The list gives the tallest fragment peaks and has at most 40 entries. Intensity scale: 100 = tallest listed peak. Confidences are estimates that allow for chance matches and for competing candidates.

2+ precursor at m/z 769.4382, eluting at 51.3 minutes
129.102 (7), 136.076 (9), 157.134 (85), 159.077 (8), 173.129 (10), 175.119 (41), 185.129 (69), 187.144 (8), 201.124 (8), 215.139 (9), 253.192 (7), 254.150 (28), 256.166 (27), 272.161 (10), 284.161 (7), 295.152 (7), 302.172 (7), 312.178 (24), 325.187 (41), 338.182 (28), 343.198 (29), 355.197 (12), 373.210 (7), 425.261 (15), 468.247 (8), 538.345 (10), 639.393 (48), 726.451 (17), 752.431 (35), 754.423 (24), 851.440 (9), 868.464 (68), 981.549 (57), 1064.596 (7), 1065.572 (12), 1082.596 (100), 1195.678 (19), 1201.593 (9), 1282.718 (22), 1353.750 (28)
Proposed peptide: AIASLTLNDTLLHR, almost certain, 99%
Calculated monoisotopic mass: 1536.8624 Da
Error: -0.4 ppm
Bond coverage: 12 of 13
Protein match: Calpain-1 catalytic subunit (CAPN1, P07384)
Order not fixed by the main ion series: A1-I2
Peak labels: 157.134: a2, 159.077: internal-AS, 173.129: internal-SL-CO, 175.119: y1, 185.129: b2, 187.144: internal-LT-CO, 201.124: internal-SL, 215.139: internal-LT, 254.150: internal-IAS-H2O, 256.166: b3, 272.161: internal-IAS, 284.161: internal-SLT-H2O, 295.152: y2-NH3, 302.172: internal-SLT, 312.178: y2, 325.187: b4-H2O, 343.198: b4, 373.210: internal-ASLT, 425.261: y3, 538.345: y4, 639.393: y5, 754.423: y6, 851.440: y7-NH3, 868.464: y7, 981.549: y8, 1065.572: y9-NH3, 1082.596: y9, 1195.678: y10, 1282.718: y11, 1353.750: y12

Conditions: Source species: Homo sapiens. Sample conditions: clinical group: histologically normal; time: adult; material: monocytes; extract: basic reversed-phase peptide fractionation; method: basic reversed-phase fractionation, LTQ Orbitrap Elite; fraction: 03. Fragment ions were generated by HCD.